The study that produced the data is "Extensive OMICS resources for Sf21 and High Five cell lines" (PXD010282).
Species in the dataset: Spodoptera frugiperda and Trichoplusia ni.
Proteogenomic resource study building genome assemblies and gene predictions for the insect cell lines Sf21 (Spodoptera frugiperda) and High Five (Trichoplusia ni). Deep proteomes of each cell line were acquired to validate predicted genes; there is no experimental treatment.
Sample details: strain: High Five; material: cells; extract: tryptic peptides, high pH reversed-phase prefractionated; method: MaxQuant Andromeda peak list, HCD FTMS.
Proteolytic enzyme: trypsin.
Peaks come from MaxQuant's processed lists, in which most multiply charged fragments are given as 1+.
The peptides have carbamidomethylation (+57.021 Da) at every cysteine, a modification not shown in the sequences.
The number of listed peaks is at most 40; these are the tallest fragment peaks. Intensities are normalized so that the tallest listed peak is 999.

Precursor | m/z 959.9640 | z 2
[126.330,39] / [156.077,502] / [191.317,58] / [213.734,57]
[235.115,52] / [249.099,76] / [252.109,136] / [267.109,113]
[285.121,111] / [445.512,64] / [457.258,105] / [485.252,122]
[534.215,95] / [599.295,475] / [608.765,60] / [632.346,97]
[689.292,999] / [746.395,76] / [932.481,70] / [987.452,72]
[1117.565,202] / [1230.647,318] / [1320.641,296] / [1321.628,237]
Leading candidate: SLFHNPHVNALPSGYEH
Match probability: 0.90
Competing matches: none
Modifications: none
Mass error: +0.7 ppm
Explained intensity: 79%
Cleavages seen: 7 of 16
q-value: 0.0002
Order not fixed by the main ion series: S1-H4, P6-V8, N9-A10, P12-Y15
Assigned peaks:
[126.330,39] <unassigned> / [156.077,502] <y1> / [191.317,58] <unassigned> / [213.734,57] <unassigned>
[235.115,52] <unassigned> / [249.099,76] <unassigned> / [252.109,136] <internal-HN> / [267.109,113] <y2-18>
[285.121,111] <y2> / [445.512,64] <unassigned> / [457.258,105] <a4> / [485.252,122] <b4>
[534.215,95] <unassigned> / [599.295,475] <b5> / [608.765,60] <unassigned> / [632.346,97] <unassigned>
[689.292,999] <y6> / [746.395,76] <unassigned> / [932.481,70] <b8> / [987.452,72] <y9>
[1117.565,202] <b10> / [1230.647,318] <b11> / [1320.641,296] <y12> / [1321.628,237] <unassigned>